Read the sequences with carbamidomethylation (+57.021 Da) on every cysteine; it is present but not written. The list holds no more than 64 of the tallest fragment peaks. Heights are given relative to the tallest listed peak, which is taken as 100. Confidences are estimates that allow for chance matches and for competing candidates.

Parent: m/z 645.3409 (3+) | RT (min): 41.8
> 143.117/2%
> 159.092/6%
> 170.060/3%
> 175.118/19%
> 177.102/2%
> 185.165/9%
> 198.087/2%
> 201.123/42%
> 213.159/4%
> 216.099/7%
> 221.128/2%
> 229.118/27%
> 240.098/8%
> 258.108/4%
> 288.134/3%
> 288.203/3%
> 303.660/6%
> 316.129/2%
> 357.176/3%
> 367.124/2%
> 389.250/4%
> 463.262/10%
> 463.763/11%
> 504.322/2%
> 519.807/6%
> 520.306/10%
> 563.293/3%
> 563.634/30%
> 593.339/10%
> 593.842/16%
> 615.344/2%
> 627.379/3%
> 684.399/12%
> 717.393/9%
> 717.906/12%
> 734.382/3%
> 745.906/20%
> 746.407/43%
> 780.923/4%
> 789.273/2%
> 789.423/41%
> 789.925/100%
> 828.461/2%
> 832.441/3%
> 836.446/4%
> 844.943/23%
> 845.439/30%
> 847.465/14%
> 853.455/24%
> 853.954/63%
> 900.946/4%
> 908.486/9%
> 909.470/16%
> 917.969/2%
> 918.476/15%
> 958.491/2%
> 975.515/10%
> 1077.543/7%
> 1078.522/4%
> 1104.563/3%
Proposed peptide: VEQSGFTFIGPRPETIR
Probability correct: 0.99
Mods: none
Precursor mass error: -2.5 ppm
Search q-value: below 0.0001
Peak labels:
175.118: y1 +R
288.203: y2 +I
389.250: y3 +T
615.344: y5 +PE
463.262: y8^2 +GPR
519.807: y9^2 +I
593.339: y10^2 +F
717.393: y12^2 +FT
745.906: y13^2 +G
789.423: y14^2 +S
853.455: y15^2 +Q
917.969: y16^2 +E
229.118: b2 +VE
357.176: b3 +Q
908.486: y8-NH3
844.943: y15-NH3^2
909.470: y16-NH3^2
201.123: a2
463.763: y8^2 isotope
845.439: y15-NH3^2 isotope

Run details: Sampled organism(s): Burkholderia sp. H5.7(2011). Recorded for this sample: strain: SRS-46; genome: SAMN08567954; material: cells; treatment: untreated (no uranium); dose: 0 µM uranium; time: 1 day; medium: 4 M medium with 0.04% yeast extract. Protease for the digest: trypsin. Acquisition was done on Q Exactive.